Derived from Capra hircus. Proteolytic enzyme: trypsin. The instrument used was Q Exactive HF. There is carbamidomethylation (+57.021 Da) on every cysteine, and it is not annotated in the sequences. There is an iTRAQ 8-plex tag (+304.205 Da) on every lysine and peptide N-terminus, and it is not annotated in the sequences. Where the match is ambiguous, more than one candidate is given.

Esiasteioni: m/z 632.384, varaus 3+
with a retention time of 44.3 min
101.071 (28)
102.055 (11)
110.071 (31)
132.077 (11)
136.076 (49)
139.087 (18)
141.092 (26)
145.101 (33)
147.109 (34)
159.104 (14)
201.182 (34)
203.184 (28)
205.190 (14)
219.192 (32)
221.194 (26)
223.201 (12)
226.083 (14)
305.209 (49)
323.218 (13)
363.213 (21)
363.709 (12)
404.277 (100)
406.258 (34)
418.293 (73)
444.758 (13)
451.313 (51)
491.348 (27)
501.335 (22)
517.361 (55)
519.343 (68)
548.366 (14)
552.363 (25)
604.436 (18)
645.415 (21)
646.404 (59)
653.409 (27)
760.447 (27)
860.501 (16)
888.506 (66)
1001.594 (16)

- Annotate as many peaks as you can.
  101.07 -> imm(Q); 102.06 -> imm(E); 305.21 -> cleaved tag; 404.28 -> b1+; 451.31 -> y1+; 517.36 -> b2+; 552.36 -> y2+; 646.40 -> b3+; 653.41 -> y3+; 760.45 -> b4+; 888.51 -> b5+; 1001.59 -> b6+

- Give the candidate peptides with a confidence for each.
  VLENQLLQTTK, high, 99%

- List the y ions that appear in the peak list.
  y1, y2 and y3.

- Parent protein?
  Thioredoxin domain-containing protein 9 (TXNDC9, A0A452FP14), residues 13 to 23.